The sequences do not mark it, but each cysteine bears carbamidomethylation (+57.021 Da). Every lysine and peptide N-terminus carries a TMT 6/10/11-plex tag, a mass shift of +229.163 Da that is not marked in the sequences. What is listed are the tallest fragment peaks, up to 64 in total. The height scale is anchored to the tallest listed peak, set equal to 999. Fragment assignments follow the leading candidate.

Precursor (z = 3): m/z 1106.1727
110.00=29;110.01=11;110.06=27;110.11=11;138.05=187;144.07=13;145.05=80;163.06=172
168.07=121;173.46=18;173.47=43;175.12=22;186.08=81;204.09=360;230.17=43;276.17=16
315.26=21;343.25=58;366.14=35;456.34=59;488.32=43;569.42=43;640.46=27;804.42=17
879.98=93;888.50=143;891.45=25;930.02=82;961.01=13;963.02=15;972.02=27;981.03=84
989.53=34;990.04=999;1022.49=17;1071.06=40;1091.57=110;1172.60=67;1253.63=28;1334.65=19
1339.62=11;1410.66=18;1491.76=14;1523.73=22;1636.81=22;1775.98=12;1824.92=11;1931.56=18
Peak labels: y1 at 175.12 | y2 at 276.17 | y4 at 488.32 | y7 at 804.42 | y8 at 891.45 | y9 at 1022.49 | b1 at 343.25 | b2 at 456.34 | b3 at 569.42 | b4 at 640.46 | a1 at 315.26 | ox HexNAc fragment at 138.05 | ox HexNAc fragment at 144.07 | ox HexNAc-2H2O at 168.07 | ox HexNAc-H2O at 186.08 | ox HexNAc at 204.09 | ox HexHexNAc at 366.14 | Y0++ at 888.50 | Y1++ at 990.04 | Y2++ at 1091.57 | Y3++ at 1172.60 | Y4++ at 1253.63 | Y5++ at 1334.65 | Y0 at 1775.98 | intact tag at 230.17
Rank 1: IIIAN[+1540.5285]MSNSDLVTR (fairly confident)
Monoisotopic mass: 3315.5099 Da; Error: -4.1 ppm; Bonds covered: 10 of 13; Protein: Pyrroloquinoline quinone-dependent pyranose dehydrogenase beta-propeller domain-containing protein (CTHT_0064430, G0SEP0); Location: 138-151; Observed mass: 3315.496 Da

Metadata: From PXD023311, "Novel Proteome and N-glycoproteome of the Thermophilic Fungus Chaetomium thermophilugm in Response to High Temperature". The sample was sourced from Thermochaetoides thermophila. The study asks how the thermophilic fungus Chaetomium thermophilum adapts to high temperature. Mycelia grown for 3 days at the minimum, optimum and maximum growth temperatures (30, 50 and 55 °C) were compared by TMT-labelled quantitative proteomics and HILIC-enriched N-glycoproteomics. Sample conditions: strain: CGMCC 3.17990; material: mycelium; medium: CCM medium; time: 3 days growth; temperature: 30, 50 and 55 °C mixed in one TMT set; fraction: 16. Proteins were cut into peptides with trypsin. Acquisition: HCD on Q Exactive Plus.